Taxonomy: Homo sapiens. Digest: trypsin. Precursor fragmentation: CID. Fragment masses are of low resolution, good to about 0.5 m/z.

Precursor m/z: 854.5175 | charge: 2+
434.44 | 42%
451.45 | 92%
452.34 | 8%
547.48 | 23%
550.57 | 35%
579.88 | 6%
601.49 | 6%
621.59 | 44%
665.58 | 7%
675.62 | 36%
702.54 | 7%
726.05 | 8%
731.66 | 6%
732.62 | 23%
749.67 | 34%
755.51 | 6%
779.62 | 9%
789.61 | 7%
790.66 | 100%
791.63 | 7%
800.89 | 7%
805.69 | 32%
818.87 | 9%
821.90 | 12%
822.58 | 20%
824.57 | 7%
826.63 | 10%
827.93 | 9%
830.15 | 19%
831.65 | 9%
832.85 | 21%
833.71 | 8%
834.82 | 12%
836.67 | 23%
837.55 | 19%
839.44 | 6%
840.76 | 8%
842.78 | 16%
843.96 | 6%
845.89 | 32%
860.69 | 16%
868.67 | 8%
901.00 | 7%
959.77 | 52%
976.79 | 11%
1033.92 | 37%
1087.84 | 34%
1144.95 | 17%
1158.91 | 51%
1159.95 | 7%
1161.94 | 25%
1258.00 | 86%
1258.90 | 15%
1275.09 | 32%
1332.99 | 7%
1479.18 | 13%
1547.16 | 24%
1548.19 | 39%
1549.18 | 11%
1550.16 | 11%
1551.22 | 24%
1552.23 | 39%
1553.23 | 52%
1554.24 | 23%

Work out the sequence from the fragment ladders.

Since the precursor at m/z 854.5175 has charge 2+, its neutral mass is 1707.020 Da.

Stepping through the y ions from the C-terminus, beginning from water plus a proton (19.018):
y1 451.45: +432.43 = K(+304.21)
y2 550.57: +99.12 = V
y3 621.59: +71.02 = A
y4 749.67: +128.08 = Q
y6 976.79: +227.12 = perhaps A + R, or L/I + N, or Q + V (order unknown)
y7 1033.92: +57.13 = G
y8 1161.94: +128.02 = Q
y9 1275.09: +113.15 = L/I
Interval from the last y ion to the full peptide (MH+): 432.94 = E with the terminal +304.21

b ions read from the N-terminal end; the starting point is a proton (1.007):
b1 434.44: +433.43 = E with the terminal +304.21
b2 547.48: +113.04 = L/I
b3 675.62: +128.14 = Q
b4 732.62: +57.00 = G
b5 860.69: +128.07 = Q
b6 959.77: +99.08 = V
b7 1087.84: +128.07 = Q
b8 1158.91: +71.07 = A
b9 1258.00: +99.09 = V
From the final b ion to the full peptide (MH+, water subtracted): 432.02 = K(+304.21)

We match the spectrum to [+304.2071]-EIQGQVQAVK[+304.2071], calculated mass 1707.018 Da. The ladders do not distinguish L from I.

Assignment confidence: very strong, 99%
Interpreted peaks: y1 (451.45), y2 (550.57), y3 (621.59), y4 (749.67), y6 (976.79), y7 (1033.92), y8 (1161.94), y9 (1275.09), b1 (434.44), b2 (547.48), b3 (675.62), b4 (732.62), b5 (860.69), b6 (959.77), b7 (1087.84), b8 (1158.91), b9 (1258.00), y4-H2O (731.66), y5-NH3 (831.65), y8-NH3 (1144.95), parent-H2O^2+ (845.89), y1 isotope (452.34), b8 isotope (1159.95), b9 isotope (1258.90)